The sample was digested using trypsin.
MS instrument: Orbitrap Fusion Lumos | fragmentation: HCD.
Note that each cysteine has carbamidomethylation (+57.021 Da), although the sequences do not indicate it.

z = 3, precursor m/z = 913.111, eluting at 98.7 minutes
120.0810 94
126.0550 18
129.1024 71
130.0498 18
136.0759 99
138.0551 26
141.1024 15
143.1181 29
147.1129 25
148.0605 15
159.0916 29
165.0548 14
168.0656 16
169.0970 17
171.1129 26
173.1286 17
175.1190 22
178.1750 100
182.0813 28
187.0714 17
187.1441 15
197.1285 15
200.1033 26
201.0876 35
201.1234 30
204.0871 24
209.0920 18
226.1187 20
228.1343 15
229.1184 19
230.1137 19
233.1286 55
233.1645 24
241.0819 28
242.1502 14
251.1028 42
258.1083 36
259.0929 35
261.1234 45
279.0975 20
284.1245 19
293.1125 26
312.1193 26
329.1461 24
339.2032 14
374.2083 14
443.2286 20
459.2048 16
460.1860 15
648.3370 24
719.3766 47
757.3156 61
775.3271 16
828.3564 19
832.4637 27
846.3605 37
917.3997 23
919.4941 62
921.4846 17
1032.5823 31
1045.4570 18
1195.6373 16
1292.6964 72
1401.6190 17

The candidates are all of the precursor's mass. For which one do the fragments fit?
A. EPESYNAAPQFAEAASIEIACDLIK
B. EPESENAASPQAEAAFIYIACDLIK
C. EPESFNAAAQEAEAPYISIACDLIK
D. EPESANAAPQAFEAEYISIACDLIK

Option C. b and y ions matched: 5 for A, 5 for B, 13 for C and 8 for D.

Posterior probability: 0.98
Annotated peaks:
m/z 120.0810: imm F
m/z 129.1024: y1-H2O
m/z 136.0759: imm Y
m/z 147.1129: y1
m/z 187.1441: y3++
m/z 209.0920: b2-H2O
m/z 329.1461: internal-AQE
m/z 374.2083: internal-PYI
m/z 460.1860: internal-IACD
m/z 648.3370: y5
m/z 719.3766: y6
m/z 757.3156: b7-H2O
m/z 775.3271: b7
m/z 828.3564: b8-H2O
m/z 832.4637: y7
m/z 846.3605: b8
m/z 917.3997: b9
m/z 919.4941: y8
m/z 1032.5823: y9
m/z 1045.4570: b10
m/z 1195.6373: y10
m/z 1292.6964: y11